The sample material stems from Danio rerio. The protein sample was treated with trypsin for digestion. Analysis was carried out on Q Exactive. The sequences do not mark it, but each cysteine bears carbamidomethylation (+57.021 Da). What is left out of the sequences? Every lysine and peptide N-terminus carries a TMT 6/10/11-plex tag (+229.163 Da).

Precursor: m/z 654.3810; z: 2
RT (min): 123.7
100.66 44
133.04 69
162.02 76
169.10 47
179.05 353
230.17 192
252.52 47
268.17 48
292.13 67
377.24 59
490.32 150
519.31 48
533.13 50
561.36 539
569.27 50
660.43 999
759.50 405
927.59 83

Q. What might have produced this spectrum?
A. FLAVVVSALC
Assignment confidence: 0.99

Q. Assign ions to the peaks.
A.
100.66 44 ?
133.04 69 C(cam) immonium
162.02 76 ?
169.10 47 ?
179.05 353 y1
230.17 192 whole tag
252.52 47 ?
268.17 48 ?
292.13 67 y2
377.24 59 b1
490.32 150 b2
519.31 48 ?
533.13 50 ?
561.36 539 b3
569.27 50 ?
660.43 999 b4
759.50 405 b5
927.59 83 b7-H2O